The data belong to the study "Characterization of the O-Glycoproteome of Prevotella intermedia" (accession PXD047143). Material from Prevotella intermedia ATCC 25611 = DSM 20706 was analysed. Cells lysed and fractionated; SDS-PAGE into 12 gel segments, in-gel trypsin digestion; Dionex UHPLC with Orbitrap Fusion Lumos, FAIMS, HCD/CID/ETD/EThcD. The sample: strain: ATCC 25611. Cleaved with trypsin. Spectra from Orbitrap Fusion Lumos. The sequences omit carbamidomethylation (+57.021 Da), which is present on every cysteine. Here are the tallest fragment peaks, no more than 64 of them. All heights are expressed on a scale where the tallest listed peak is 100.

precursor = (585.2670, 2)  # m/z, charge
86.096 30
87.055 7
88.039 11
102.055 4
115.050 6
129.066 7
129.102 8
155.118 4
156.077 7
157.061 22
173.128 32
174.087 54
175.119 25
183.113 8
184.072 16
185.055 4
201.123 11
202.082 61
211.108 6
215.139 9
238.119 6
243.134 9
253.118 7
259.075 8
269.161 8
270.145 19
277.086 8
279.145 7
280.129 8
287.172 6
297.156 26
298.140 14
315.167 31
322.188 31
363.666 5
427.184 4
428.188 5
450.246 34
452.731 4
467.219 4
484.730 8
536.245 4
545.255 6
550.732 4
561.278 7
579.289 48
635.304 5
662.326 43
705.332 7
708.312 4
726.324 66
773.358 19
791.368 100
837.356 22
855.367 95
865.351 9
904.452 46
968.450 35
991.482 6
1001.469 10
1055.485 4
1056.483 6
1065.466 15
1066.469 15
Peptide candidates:
1. NSLEM[Oxidation]EQFR (99%)
Theoretical neutral mass: 1168.5183 Da
Bonds covered: 8 of 8
Observed mass: 1168.519 Da
Fragment ions:
immonium L/I: 86.10
a1: 87.06
immonium E: 102.06
int(SL-CO): 173.13
a2: 174.09
y1: 175.12
int(SL-H2O): 183.11
b2-H2O: 184.07
b2-NH3: 185.06
int(SL): 201.12
b2: 202.08
int(LE-CO): 215.14
int(LE): 243.13
int(EM[Oxidation]-H2O): 259.08
int(EM[Oxidation]): 277.09
a3: 287.17
b3-H2O: 297.16
b3-NH3: 298.14
b3: 315.17
y2: 322.19
y5 2+: 363.67
b4-NH3: 427.18
y6 2+: 428.19
y3: 450.25
y7-CH4SO 2+: 452.73
y7 2+: 484.73
y4-H2O: 561.28
y4: 579.29
y5-CH4SO: 662.33
y5-H2O: 708.31
y5: 726.32
y6-CH4SO: 791.37
y6-H2O: 837.36
y6: 855.37
y7-CH4SO: 904.45
y7: 968.45
y8-CH4SO: 991.48
y8: 1055.49